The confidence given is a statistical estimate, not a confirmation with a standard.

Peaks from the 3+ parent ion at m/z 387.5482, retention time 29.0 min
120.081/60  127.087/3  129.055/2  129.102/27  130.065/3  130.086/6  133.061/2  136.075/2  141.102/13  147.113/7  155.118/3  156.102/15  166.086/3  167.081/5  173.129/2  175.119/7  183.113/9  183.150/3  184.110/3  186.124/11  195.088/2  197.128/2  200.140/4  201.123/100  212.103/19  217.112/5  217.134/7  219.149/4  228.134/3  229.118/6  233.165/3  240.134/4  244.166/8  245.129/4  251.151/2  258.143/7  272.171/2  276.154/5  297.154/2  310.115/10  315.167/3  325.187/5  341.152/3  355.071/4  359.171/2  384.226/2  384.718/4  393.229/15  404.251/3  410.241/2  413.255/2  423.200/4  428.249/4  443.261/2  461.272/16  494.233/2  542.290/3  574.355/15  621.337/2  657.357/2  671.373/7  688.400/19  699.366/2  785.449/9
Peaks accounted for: 147.113 y1 +K; 276.154 y2 +E; 404.251 y3 +K; 461.272 y4 +G; 574.355 y5 +L; 688.400 y6 +N; 785.449 y7 +P; 393.229 y7(2+); 229.118 b2 +DI; 129.102 y1-H2O; 130.086 y1-NH3; 258.143 y2-H2O; 443.261 y4-H2O; 671.373 y6-NH3; 384.226 y7-H2O(2+); 384.718 y7-NH3(2+); 201.123 a2; 186.124 int GK; 200.140 int NL-CO; 212.103 int PN; 217.134 int FP-CO; 228.134 int NL; 245.129 int FP; 297.154 int GKE-H2O; 315.167 int GKE; 325.187 int PNL; 359.171 int FPN; 428.249 int LGKE; 120.081 imm(F)
Match: DIFPNLGKEK 0.99
Mods: none
Chemical formula: C53H85N13O16
Explained intensity: 72%
Backbone bonds with an ion: 8 of 9
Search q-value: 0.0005
Residues whose order the peaks leave open: D1-I2

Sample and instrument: Sample details: organism: Alternaria alternata; material: resting conidia. The proteins were cleaved with trypsin. Instrument | Q Exactive.